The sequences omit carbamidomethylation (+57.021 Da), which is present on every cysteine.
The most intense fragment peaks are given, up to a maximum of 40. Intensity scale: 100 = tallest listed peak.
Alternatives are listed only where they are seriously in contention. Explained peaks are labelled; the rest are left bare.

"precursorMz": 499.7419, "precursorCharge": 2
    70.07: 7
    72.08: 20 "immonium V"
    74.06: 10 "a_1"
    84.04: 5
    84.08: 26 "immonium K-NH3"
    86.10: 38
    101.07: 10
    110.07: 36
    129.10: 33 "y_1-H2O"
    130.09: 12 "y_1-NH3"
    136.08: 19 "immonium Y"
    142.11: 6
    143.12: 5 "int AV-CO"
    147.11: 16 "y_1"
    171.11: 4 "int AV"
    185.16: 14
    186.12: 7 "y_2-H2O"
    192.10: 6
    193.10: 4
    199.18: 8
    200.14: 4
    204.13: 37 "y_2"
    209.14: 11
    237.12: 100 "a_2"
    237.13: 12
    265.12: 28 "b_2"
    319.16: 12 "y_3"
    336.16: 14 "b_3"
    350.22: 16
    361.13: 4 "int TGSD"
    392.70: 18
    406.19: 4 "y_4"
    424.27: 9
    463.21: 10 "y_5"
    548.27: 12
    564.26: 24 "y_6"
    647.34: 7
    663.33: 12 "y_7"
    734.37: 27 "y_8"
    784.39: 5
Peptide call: TYAVTGSDGK
Estimated confidence: firm, 99%
Formula: C42H67N11O17 | Mass error: -2.4 ppm | Intensity explained: 65% | Backbone bonds with an ion: 8 of 9 | Protein: UDP-N-acetylmuramoylalanine--D-glutamate ligase (murD, L7VPX8) | Residues: 118-127 | Protein's organism: Thermoclostridium stercorarium | Observed mass: 997.469 Da | Order taken from the database: T1-Y2

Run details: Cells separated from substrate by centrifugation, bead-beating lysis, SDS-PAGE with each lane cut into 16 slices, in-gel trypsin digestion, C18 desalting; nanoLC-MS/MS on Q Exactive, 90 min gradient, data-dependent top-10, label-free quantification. Sample details: organism: SEM1b microbial consortium (Ruminiclostridium thermocellum, Coprothermobacter proteolyticus, Methanothermobacter thermautotrophicus and others); material: cells from culture; medium: spruce cellulose medium; time: 23 h. The peptides result from digestion with trypsin. The measurements used Q Exactive as the mass spectrometer and HCD for fragmentation.